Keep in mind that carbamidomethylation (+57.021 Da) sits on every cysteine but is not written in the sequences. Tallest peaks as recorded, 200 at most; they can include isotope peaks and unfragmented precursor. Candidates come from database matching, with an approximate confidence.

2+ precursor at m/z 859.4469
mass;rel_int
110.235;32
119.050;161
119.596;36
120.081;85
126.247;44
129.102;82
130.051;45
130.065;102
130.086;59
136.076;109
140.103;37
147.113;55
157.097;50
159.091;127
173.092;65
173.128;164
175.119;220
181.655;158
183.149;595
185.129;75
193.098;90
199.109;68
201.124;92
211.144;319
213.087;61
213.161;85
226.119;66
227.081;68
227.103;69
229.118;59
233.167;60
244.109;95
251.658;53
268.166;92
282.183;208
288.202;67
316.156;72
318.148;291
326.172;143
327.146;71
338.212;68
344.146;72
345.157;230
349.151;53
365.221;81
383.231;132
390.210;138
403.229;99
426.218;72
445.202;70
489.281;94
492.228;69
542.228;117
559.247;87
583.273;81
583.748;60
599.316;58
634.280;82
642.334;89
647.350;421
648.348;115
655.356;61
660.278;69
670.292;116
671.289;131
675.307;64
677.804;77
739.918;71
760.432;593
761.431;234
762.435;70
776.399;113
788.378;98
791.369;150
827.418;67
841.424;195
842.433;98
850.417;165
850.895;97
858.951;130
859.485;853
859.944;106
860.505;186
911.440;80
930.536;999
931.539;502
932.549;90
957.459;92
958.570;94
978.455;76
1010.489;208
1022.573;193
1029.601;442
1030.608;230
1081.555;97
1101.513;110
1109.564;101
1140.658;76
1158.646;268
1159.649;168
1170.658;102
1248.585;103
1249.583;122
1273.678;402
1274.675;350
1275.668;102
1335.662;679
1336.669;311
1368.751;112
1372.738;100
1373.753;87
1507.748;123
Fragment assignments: 147.11 -> y1, 403.23 -> y4, 647.35 -> y6, 776.40 -> y7, 1010.49 -> y9, 1109.56 -> y10, 1335.66 -> y12, 1507.75 -> y14, 211.14 -> b2, 282.18 -> b3, 383.23 -> b4, 129.10 -> y1-H2O, 130.09 -> y1-NH3, 201.12 -> y2-NH3, 365.22 -> b4-H2O, 183.15 -> a2, 326.17 -> internal PEV, 136.08 -> imm(Y), 648.35 -> y6 13C, 1336.67 -> y12 13C
Likeliest peptide: PIATPEVYAEMLGQAK
Certainty: 0.98
Next best: none close
Mods: none
Molecular formula: C77H124N18O24S
Backbone bonds with an ion: 9 of 15
Neutral mass: 1716.879 Da
Likely interfering peptide: WGTVDEVAVLSAVGGTR (2+, m/z 858.95): 175.12 -> y1, 244.11 -> b2, 345.16 -> b3, 390.21 -> y4, 489.28 -> y5, 559.25 -> b5, 760.43 -> y8, 930.54 -> y10, 1029.60 -> y11, 1158.65 -> y12, 1273.68 -> y13, 1372.74 -> y14

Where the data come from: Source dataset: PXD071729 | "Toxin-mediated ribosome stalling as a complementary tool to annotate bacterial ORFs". The sample comes from Mycobacterium tuberculosis H37Rv. Proteins were subjected to digestion with trypsin. Instrument = Orbitrap Eclipse.